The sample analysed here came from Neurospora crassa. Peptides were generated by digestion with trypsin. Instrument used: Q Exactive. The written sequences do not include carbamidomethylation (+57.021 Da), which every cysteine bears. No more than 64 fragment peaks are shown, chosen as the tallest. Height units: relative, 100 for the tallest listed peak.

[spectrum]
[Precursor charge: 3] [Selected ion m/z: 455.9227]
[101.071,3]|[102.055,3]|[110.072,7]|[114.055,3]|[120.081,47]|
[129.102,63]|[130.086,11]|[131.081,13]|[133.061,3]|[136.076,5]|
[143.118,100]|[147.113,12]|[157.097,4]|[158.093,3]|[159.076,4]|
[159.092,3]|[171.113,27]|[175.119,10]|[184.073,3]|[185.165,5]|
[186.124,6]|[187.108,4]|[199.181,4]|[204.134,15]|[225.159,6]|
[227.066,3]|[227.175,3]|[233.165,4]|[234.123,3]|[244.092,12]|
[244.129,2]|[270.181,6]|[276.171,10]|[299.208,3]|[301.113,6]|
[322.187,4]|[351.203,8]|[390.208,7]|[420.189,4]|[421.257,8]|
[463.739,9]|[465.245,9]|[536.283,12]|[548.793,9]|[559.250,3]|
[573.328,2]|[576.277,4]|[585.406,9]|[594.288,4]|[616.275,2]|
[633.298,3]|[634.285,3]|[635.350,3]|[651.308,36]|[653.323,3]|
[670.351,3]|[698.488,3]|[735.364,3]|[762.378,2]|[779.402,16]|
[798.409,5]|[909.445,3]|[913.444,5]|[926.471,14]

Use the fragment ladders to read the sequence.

Given a precursor m/z of 455.9227 and a charge of 3+, the neutral mass equals 1364.746 Da.

Here is the y series, read from the C-terminus and starting from water plus a proton (19.018):
y1 147.113: +128.095 = K
y2 204.134: +57.021 = G
y3 351.203: +147.069 = F
y4 465.245: +114.042 = N
y5 594.288: +129.043 = E
y6 651.308: +57.020 = G
y7 779.402: +128.094 = K
y8 926.471: +147.069 = F
Subtract the last y ion from the whole peptide (MH+): 439.28 = a gap (residues unknown)

With a proton (1.007) as the starting point, the b ladder from the N-terminus reads:
b2 171.113: +170.106 = tentatively A + V, or G + L/I, order unknown
b3 270.181: +99.068 = V

Between the cleavages of b 270.181 and y 926.471, by the precursor mass: 170.11 = tentatively A + V, or G + L/I, order unknown

Result: {170.106}V{170.11}FKGENFGK, incomplete where a mass is shown.

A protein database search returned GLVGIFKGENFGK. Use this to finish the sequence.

GL weighs 170.106, for the gap of 170.106.
GI weighs 170.106, for the gap of 170.11.
Total: 1364.745 Da calculated, 1364.746 Da from the precursor.

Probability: 0.99
Fragment annotation: a2 at 143.118, y1-H2O at 129.102, immonium F at 120.081, y6 at 651.308, b2 at 171.113, y7 at 779.402, y2 at 204.134, y8 at 926.471, internal EN at 244.092, y1 at 147.113, y1-NH3 at 130.086, internal FK at 276.171, y10++ at 548.793, y4 at 465.245, y8++ at 463.739, y3 at 351.203, y7++ at 390.208, b3 at 270.181, internal GEN at 301.113, y2-H2O at 186.124, internal VG at 157.097, y5-H2O at 576.277, y5 at 594.288, y2-NH3 at 187.108, y6-H2O at 633.298, y6-NH3 at 634.285, y8-NH3 at 909.445, immonium E at 102.055, y7-NH3 at 762.378